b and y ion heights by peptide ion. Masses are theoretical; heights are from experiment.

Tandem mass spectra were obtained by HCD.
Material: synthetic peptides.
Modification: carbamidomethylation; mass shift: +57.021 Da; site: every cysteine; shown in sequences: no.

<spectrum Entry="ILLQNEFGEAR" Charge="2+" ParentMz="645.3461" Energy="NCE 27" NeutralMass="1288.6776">
<mass_to_charge>175.119 227.175 246.156 340.259 375.199 411.691 432.220 468.318 475.720 532.262 579.289 582.361 588.804 708.331 711.404 822.374 858.472 950.433 1044.536 1063.517 1176.601</mass_to_charge>
<h>0.055 1.000 0.183 0.154 0.040 0.004 0.251 0.055 0.132 0.402 0.391 0.027 0.118 0.207 0.025 0.807 0.006 0.599 0.007 0.706 0.078</h>
<label>"y1" "b2" "y2" "b3" "y3" "y7^2" "y4" "b4" "y8^2" "y9^2" "y5" "b5" "y10^2" "y6" "b6" "y7" "b7" "y8" "b9" "y9" "y10"</label>
</spectrum>

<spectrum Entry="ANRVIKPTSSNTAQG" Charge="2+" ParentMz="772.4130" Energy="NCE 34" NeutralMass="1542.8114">
<mass_to_charge>186.087 204.098 275.135 342.188 441.257 554.341 682.436 734.897 862.390 990.485 1168.643 1340.728</mass_to_charge>
<h>0.176 0.308 0.107 0.270 0.246 0.771 1.000 0.125 0.141 0.157 0.173 0.143</h>
<label>"b2" "y2" "y3" "b3" "b4" "b5" "b6" "b14^2" "y9" "y10" "b11" "b13"</label>
</spectrum>

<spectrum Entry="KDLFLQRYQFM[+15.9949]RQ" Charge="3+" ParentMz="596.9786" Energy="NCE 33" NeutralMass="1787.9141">
<mass_to_charge>147.076 244.129 299.144 303.178 357.213 450.213 451.266 504.282 522.756 586.785 596.827 617.366 643.327 670.362 716.861 725.340 743.879 745.424 773.403 821.930 830.917 888.403</mass_to_charge>
<h>0.284 0.402 0.008 0.039 0.166 0.023 0.035 0.055 0.070 0.197 0.087 0.028 0.396 0.010 0.522 0.027 0.020 0.012 0.675 0.034 1.000 0.029</h>
<label>"y1" "b2" "y4^2" "y2" "b3" "y3" "b7^2" "b4" "y7^2" "y8^2" "b9^2" "b5" "y9^2" "b10^2" "y10^2" "y5" "b11^2" "b6" "y11^2" "b12^2" "y12^2" "y6"</label>
</spectrum>

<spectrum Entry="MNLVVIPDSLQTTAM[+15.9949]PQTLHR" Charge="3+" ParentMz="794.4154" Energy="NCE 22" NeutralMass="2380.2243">
<mass_to_charge>175.119 246.091 312.178 359.175 425.262 458.243 526.310 557.312 654.368 670.396 750.385 751.421 856.425 898.456 912.967 962.501 969.493 969.507 1012.036 1068.578 1070.541 1125.599 1171.589</mass_to_charge>
<h>0.016 0.440 0.016 0.585 0.008 0.396 0.012 0.230 0.042 0.133 0.036 0.130 1.000 0.032 0.531 0.929 0.027 0.027 0.333 0.183 0.028 0.029 0.014</h>
<label>"y1" "b2" "y2" "b3" "y3" "b4" "y4" "b5" "y5" "b6" "y13^2" "y6" "y15^2" "y7" "y16^2" "y17^2" "y8" "b9" "y18^2" "y19^2" "y9" "y20^2" "y10"</label>
</spectrum>

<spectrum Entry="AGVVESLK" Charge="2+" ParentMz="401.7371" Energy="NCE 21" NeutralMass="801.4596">
<mass_to_charge>129.066 147.113 228.134 260.197 288.174 327.203 337.708 347.229 366.219 456.245 476.271 543.277 575.340 656.361 674.408 731.430</mass_to_charge>
<h>0.131 0.059 0.240 0.025 0.020 0.045 0.343 0.079 0.055 0.014 0.341 0.006 1.000 0.008 0.269 0.398</h>
<label>"b2" "y1" "b3" "y2" "y5^2" "b4" "y6^2" "y3" "y7^2" "b5" "y4" "b6" "y5" "b7" "y6" "y7"</label>
</spectrum>

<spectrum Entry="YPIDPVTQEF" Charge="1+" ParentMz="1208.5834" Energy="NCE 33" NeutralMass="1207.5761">
<mass_to_charge>166.086 261.123 295.129 374.207 423.187 489.234 524.235 586.287 685.356 720.356 786.403 835.383 914.462 1043.504 1045.520</mass_to_charge>
<h>0.086 0.248 0.073 0.120 0.055 1.000 0.176 0.181 0.481 0.643 0.153 0.086 0.144 0.109 0.066</h>
<label>"y1" "b2" "y2" "b3" "y3" "b4" "y4" "b5" "b6" "y6" "b7" "y7" "b8" "b9" "y9"</label>
</spectrum>

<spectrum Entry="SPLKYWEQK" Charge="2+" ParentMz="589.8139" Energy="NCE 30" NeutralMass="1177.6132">
<mass_to_charge>147.113 185.092 275.171 298.176 404.214 426.271 452.732 497.771 546.298 753.357 775.414 881.452 904.456 994.536 1032.515</mass_to_charge>
<h>0.673 0.581 0.284 0.406 0.236 0.096 0.072 0.107 0.644 1.000 0.180 0.691 0.386 0.407 0.209</h>
<label>"y1" "b2" "y2" "b3" "y3" "b4" "b7^2" "y7^2" "y8^2" "y5" "b6" "y6" "b7" "y7" "b8"</label>
</spectrum>

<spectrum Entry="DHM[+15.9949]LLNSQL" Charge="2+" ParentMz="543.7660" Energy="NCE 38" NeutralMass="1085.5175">
<mass_to_charge>132.102 253.093 257.110 260.160 313.652 347.193 370.673 400.129 414.189 513.213 626.297 740.340 827.372 955.430</mass_to_charge>
<h>0.200 0.502 0.006 0.037 0.018 0.012 0.011 0.821 0.067 1.000 0.351 0.153 0.030 0.004</h>
<label>"y1" "b2" "b4^2" "y2" "b5^2" "y3" "b6^2" "b3" "b7^2" "b4" "b5" "b6" "b7" "b8"</label>
</spectrum>

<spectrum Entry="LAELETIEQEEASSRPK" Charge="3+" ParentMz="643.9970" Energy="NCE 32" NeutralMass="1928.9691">
<mass_to_charge>147.113 185.128 244.166 314.171 580.781 637.323 645.368 687.847 752.368 774.410 808.910 873.431 903.453 908.950 1031.512 1160.554 1273.638</mass_to_charge>
<h>0.605 1.000 0.343 0.792 0.213 0.202 0.277 0.190 0.607 0.378 0.441 0.495 0.342 0.333 0.293 0.362 0.219</h>
<label>"y1" "b2" "y2" "b3" "y10^2" "y11^2" "y6" "y12^2" "y13^2" "y7" "y14^2" "y15^2" "y8" "y16^2" "y9" "y10" "y11"</label>
</spectrum>

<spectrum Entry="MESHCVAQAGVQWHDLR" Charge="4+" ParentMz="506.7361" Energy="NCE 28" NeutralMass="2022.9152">
<mass_to_charge>175.119 261.090 270.648 288.203 323.110 372.644 403.230 427.717 472.192 477.251 485.181 505.762 540.289 541.281 559.607 588.618 605.310 631.632 640.828 645.212 690.363 726.368 744.280 770.378 815.317 854.427 1010.517 1081.554</mass_to_charge>
<h>0.179 0.176 0.049 1.000 0.219 0.159 0.317 0.175 0.055 0.188 0.051 0.638 0.540 0.998 0.068 0.295 0.249 0.396 0.338 0.236 0.056 0.629 0.266 0.189 0.310 0.419 0.139 0.139</h>
<label>"y1" "b2" "y4^2" "y2" "b5^2" "b6^2" "y3" "y6^2" "b8^2" "y7^2" "b4" "y8^2" "y4" "y9^2" "y14^3" "y15^3" "y10^2" "y16^3" "y11^2" "b5" "y12^2" "y5" "b6" "y13^2" "b7" "y6" "y8" "y9"</label>
</spectrum>

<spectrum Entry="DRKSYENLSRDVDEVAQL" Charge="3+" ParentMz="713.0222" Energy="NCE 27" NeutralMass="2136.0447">
<mass_to_charge>132.102 244.135 260.160 331.198 625.318 682.831 732.365 779.368 789.879 854.400 903.935 939.453 1003.482 1011.516</mass_to_charge>
<h>0.092 0.026 0.159 0.057 0.021 0.061 0.056 0.017 0.290 1.000 0.829 0.901 0.212 0.061</h>
<label>"y1" "b4^2" "y2" "y3" "b10^2" "b11^2" "b12^2" "b6" "b13^2" "b14^2" "b15^2" "b16^2" "b17^2" "y17^2"</label>
</spectrum>

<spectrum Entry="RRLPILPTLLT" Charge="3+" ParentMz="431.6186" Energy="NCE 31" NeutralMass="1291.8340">
<mass_to_charge>120.066 157.108 213.650 233.150 313.210 318.719 375.261 423.787 426.294 474.311 530.853 587.395 636.430 749.514 947.615 1060.699</mass_to_charge>
<h>0.291 0.007 0.004 0.056 0.009 0.037 0.234 0.123 0.022 1.000 0.617 0.101 0.017 0.065 0.024 0.025</h>
<label>"y1" "b2^2" "b3^2" "y2" "b2" "b5^2" "b6^2" "b7^2" "b3" "b8^2" "b9^2" "b10^2" "b5" "b6" "b8" "b9"</label>
</spectrum>

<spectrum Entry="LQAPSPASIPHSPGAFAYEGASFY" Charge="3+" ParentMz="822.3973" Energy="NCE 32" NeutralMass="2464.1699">
<mass_to_charge>182.081 242.150 313.187 329.150 416.182 497.272 706.370 779.904 815.423 896.954 961.476 989.987 1099.589 1186.621</mass_to_charge>
<h>0.386 1.000 0.531 0.510 0.064 0.046 0.032 0.085 0.295 0.074 0.031 0.053 0.038 0.049</h>
<label>"y1" "b2" "b3" "y2" "y3" "b5" "b15^2" "b16^2" "b17^2" "b18^2" "b19^2" "b20^2" "b11" "b12"</label>
</spectrum>

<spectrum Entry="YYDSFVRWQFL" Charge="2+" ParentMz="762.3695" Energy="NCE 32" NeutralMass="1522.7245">
<mass_to_charge>132.102 279.170 327.134 407.229 442.161 529.193 559.259 623.288 676.261 696.822 749.409 848.478 931.431 995.546 1082.578 1117.510 1197.605 1245.569 1360.668 1392.637</mass_to_charge>
<h>0.050 0.201 0.167 0.013 0.139 0.030 0.012 0.016 0.020 0.013 0.271 0.280 0.156 0.234 0.450 0.078 1.000 0.284 0.174 0.023</h>
<label>"y1" "y2" "b2" "y3" "b3" "b4" "b8^2" "b9^2" "b5" "b10^2" "y5" "y6" "b7" "y7" "y8" "b8" "y9" "b9" "y10" "b10"</label>
</spectrum>